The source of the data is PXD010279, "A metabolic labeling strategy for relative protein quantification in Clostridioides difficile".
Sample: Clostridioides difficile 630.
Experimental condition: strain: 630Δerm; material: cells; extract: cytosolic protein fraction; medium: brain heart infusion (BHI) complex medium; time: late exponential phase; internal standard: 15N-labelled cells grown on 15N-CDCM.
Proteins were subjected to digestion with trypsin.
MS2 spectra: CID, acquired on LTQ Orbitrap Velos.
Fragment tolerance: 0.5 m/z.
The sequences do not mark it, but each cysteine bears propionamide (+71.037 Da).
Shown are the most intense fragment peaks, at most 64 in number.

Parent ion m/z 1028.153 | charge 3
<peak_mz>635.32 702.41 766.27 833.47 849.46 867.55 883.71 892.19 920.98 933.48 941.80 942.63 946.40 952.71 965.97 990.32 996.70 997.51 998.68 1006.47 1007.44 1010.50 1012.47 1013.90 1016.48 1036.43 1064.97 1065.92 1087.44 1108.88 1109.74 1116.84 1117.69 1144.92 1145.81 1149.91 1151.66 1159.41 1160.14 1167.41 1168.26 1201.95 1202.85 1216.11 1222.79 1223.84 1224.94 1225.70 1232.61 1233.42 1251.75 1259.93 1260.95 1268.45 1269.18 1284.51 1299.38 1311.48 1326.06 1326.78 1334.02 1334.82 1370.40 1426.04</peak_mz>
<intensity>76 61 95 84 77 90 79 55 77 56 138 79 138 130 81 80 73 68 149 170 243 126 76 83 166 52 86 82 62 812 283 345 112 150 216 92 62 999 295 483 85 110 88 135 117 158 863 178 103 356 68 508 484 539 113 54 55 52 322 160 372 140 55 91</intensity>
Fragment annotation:
1151.66 y(10)
1222.79 y(11) +A
892.19 y(16)²⁺
941.80 y(17)²⁺ +V
998.68 y(18)²⁺ +N
1108.88 y(20)²⁺ +YG
1159.41 y(21)²⁺ +T
1224.94 y(22)²⁺ +M
1259.93 y(23)²⁺ +A
1334.02 y(24)²⁺ +M(+15.99)
635.32 b(6)
766.27 b(7) +M
1087.44 b(10) +TYG
849.46 b(8)-H2O
1012.47 b(9)-H2O
Leading candidate: DLGMM(+15.99)AMTYGNVYVAQVAMGADKNQFIK (prob. 0.40); or DLGM(+15.99)MAMTYGNVYVAQVAMGADKNQFIK (prob. 0.40); or DLGMMAM(+15.99)TYGNVYVAQVAMGADKNQFIK (prob. 0.05)
Organism: Clostridioides difficile